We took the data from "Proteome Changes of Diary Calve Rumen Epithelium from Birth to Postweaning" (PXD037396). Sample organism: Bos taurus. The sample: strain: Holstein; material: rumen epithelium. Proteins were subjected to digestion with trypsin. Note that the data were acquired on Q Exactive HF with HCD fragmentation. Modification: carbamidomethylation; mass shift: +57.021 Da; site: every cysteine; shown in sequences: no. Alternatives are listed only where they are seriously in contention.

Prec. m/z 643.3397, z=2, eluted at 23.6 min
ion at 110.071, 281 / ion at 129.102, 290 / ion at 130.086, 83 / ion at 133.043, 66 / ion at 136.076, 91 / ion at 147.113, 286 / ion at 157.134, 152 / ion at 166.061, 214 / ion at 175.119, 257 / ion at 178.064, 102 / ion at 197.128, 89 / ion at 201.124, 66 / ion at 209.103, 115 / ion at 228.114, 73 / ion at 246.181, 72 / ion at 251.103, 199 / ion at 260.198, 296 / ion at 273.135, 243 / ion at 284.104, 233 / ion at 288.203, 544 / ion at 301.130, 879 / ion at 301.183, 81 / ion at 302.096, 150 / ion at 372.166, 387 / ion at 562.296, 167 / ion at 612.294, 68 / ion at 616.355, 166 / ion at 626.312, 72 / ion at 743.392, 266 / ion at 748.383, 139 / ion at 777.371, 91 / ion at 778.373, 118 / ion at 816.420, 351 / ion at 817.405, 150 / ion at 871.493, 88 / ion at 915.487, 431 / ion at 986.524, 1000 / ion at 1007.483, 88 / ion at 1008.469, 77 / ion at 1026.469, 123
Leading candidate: EGDLKGPDVDIK
Conf.: leaning, 80%
Alternative assignments: none found
Measured neutral mass: 1284.665 Da
Annotated peaks: 260.20 y2; 129.10 y1-18; 147.11 y1; 743.39 y7; 302.10 b3; 1026.47 b10; 871.49 y8; 130.09 y1-17; 1008.47 b10-18